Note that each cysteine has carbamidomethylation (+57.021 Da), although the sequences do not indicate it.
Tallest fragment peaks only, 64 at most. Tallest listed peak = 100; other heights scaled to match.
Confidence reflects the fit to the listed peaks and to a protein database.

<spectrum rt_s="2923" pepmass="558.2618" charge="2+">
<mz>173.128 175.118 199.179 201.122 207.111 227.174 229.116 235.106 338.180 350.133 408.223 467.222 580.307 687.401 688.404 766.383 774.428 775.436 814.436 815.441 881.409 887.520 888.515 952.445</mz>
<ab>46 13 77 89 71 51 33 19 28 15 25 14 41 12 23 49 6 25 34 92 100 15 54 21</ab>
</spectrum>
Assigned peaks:
mz,ion
175.118,y(1)
207.111,a(2)
235.106,b(2)
338.180,y(2)
350.133,b(3)
467.222,y(3)
580.307,y(4)
766.383,y(5)
881.409,y(6)
952.445,y(7)
Suggested sequence: YADWIEYR (99%)
Formula: C53H70N12O15 | Precursor mass error: +0.6 ppm | Explained intensity: 39% | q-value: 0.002 | Observed mass: 1114.509 Da

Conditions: Sample details: organism: Homo sapiens; material: dental calculus (archaeological); extract: SP3 protein extraction, trypsin digest. The protease used was trypsin. Note that the instrument was Q Exactive.